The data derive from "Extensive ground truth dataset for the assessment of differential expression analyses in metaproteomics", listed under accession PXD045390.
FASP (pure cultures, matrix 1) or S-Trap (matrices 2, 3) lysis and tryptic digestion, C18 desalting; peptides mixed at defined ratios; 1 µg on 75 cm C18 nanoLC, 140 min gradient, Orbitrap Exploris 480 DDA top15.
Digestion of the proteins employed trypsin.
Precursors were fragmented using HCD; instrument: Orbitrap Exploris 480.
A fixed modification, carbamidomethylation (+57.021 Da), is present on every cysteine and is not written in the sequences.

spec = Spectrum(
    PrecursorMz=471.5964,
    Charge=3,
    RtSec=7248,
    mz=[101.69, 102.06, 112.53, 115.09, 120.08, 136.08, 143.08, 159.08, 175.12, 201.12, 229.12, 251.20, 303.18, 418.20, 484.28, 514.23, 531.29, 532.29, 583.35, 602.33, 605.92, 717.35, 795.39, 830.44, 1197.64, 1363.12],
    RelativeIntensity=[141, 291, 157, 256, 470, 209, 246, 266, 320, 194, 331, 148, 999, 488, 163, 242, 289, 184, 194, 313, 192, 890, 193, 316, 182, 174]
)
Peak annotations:
  175.12 y1
  303.18 y2
  418.20 y3
  531.29 y4
  602.33 y5
  717.35 y6
  830.44 y7
  143.08 b2
  583.35 b6
  115.09 a2
  201.12 DL-28 internal
  229.12 DL internal
Match: AAVDLLLDAIDQR
Probability: 0.99
Modifications: none; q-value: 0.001; Stretches of unproven order: V3-L6